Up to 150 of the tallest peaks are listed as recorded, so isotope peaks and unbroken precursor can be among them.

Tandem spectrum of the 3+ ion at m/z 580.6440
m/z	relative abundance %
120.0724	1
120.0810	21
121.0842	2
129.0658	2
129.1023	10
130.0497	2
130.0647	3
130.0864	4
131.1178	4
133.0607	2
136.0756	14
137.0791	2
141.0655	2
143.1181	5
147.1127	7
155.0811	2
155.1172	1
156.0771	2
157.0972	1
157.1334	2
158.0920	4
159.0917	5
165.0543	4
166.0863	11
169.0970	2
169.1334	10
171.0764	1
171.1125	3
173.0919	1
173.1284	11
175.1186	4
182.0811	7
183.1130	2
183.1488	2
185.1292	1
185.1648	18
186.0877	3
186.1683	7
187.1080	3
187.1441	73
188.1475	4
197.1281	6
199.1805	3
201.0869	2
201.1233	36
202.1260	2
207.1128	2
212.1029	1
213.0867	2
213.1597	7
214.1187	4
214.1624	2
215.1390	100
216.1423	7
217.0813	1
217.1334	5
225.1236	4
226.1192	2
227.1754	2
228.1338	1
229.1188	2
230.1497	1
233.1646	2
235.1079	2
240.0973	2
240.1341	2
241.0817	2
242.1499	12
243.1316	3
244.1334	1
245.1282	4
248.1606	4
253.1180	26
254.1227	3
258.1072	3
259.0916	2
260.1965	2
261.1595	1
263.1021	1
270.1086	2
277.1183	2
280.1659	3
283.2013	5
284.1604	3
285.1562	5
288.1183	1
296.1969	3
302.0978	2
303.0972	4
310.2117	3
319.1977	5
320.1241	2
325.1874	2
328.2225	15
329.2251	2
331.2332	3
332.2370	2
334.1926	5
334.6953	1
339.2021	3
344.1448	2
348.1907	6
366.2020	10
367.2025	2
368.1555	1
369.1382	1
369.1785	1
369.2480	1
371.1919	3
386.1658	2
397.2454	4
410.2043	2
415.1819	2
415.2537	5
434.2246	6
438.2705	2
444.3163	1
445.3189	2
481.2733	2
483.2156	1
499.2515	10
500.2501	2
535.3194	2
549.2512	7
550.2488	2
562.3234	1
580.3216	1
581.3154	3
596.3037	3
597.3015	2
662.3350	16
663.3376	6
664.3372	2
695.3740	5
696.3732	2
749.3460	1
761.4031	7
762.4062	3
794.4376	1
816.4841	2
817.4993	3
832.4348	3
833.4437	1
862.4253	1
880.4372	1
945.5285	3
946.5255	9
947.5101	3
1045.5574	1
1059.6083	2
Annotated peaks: 129.10 y(1)-18, 130.09 y(1)-17, 147.11 y(1), 225.12 b(2)-17, 230.15 y(2)-18, 242.15 b(2), 248.16 y(2), 319.20 y(3), 371.19 b(3), 434.22 y(4), 499.25 b(4), 500.25 b(4) M+1, 549.25 y(5), 596.30 b(5), 597.30 b(5) M+1, 662.34 y(6), 663.34 y(6) M+1, 664.34 y(6) M+2, 695.37 b(6), 696.37 b(6) M+1, 761.40 y(7), 762.41 y(7) M+1, 794.44 b(7), 832.43 y(8), 833.44 y(8) M+1, 1045.56 y(10)
Best match: LQEQPVVNAVIDDATK [strong]
PTMs: none | Elemental formula: C75H126N20O27 | Calculated mass: 1738.9101 Da | Precursor mass error: +0.0 ppm | Explained intensity: 17% | Bond coverage: 14 of 15 | Source protein: Dihydrolipoyllysine-residue succinyltransferase component of 2-oxoglutarate dehydrogenase complex, mitochondrial (Dlst, Q9D2G2) | Location: 293-308 | Stretches of unproven order: L1-Q2

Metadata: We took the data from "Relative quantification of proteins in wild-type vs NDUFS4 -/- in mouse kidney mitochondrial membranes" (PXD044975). Biological source: Mus musculus. Kidney mitochondrial membranes (20 µg) digested with trypsin in 0.5% deoxycholate for 48 h; deoxycholate removed by ethyl acetate extraction; nano C18 reverse-phase LC, 84 min gradient; Q Exactive Plus, HCD top-10 DDA, label-free. Sample details: material: kidney mitochondrial membranes; genotype: Ndufs4 knockout (-/-); health: Leigh syndrome model; time: age 4-5 weeks. The digest was prepared with trypsin. Ions fragmented via HCD.